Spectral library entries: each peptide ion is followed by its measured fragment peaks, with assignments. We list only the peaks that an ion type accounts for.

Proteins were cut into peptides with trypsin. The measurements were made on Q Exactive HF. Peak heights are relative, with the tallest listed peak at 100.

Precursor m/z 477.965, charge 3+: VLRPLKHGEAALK
102.055	3	Imm-E
110.071	100	Imm-H
112.087	3	Imm-R-NH3
129.102	36	y(1)-H2O
130.086	18	y(1)-NH3
147.112	20	y(1)
185.164	5	a(2)
258.108	3	int GEA
260.196	4	y(2)
329.144	3	int GEAA
363.200	9	y(7)^2+
369.259	6	b(3)
413.774	9	b(7)-H2O^2+
515.810	2	b(9)^2+
551.328	7	b(10)^2+
579.393	3	b(5)
586.848	14	b(11)^2+
588.335	10	y(6)
643.388	4	b(12)^2+
707.495	11	b(6)
725.393	4	y(7)
Confidence in the match: almost certain, 99%

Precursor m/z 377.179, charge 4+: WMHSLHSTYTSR
104.053	9	Imm-M
110.071	95	Imm-H
136.075	100	Imm-Y
158.092	15	y(1)-NH3
159.091	32	Imm-W
175.118	67	y(1)
245.124	8	y(2)-NH3
262.150	45	y(2)
363.197	60	y(3)
508.250	9	y(4)-H2O
526.262	29	y(4)
627.301	11	y(5)
714.335	14	y(6)
Confidence in the match: almost certain, 99%

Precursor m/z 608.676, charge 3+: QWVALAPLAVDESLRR
101.071	6	a(1)
143.118	7	int VA-CO
157.134	8	int AL-CO
159.091	11	Imm-W
171.112	11	int VA
175.118	31	y(1)
183.149	12	int PL-CO
185.128	12	int AL
211.143	10	int PL
282.179	14	int LAP
284.195	11	int VAL
287.149	26	a(2)
297.133	32	b(2)-H2O
298.115	13	b(2)-NH3
315.144	10	b(2)
330.694	13	y(5)^2+
396.204	10	b(3)-H2O
397.185	28	b(3)-NH3
414.213	6	b(3)
467.239	8	b(4)-H2O
468.222	11	b(4)-NH3
473.257	7	y(8)^2+
569.814	13	y(10)-NH3^2+
578.326	73	y(10)^2+
602.671	33	precursor-H2O^3+
605.331	7	y(11)-NH3^2+
613.843	60	y(11)^2+
651.363	10	b(6)-H2O
660.375	20	y(5)
670.387	48	y(12)^2+
705.904	100	y(13)^2+
755.439	73	y(14)^2+
775.403	6	y(6)
848.475	6	y(15)^2+
928.489	8	y(8)-NH3
1155.637	9	y(10)
Confidence in the match: almost certain, 99%

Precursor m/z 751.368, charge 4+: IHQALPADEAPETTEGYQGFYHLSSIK
101.071	9	Imm-Q
102.055	25	Imm-E
110.071	41	Imm-H
120.080	13	Imm-F
129.102	19	y(1)-H2O
130.086	12	y(1)-NH3
136.075	28	Imm-Y
147.112	17	y(1)
169.096	12	int PA
199.107	27	int PE-CO
227.103	32	int PE
251.149	20	b(2)
266.125	9	int HQ
284.123	38	int PAD
310.141	10	int PET-H2O
328.151	21	int PET
347.228	8	y(3)
379.206	17	b(3)
413.166	27	int PADE
434.261	20	y(4)
450.245	52	b(4)
484.206	10	int PADEA
488.249	10	b(9)^2+
535.336	14	a(5)
547.346	14	y(5)
563.329	100	b(5)
652.980	22	y(17)^3+
684.404	17	y(6)
700.355	10	y(12)^2+
846.442	25	b(8)
847.459	30	y(7)
865.916	17	y(15)^2+
930.451	10	y(16)^2+
975.485	21	b(9)
978.969	33	y(17)^2+
979.467	45	y(17)^2+ M+1
1046.519	24	b(10)
1051.556	31	y(9)
1162.583	9	y(10)-NH3
1179.604	12	y(10)
1399.693	20	y(12)
Confidence in the match: almost certain, 99%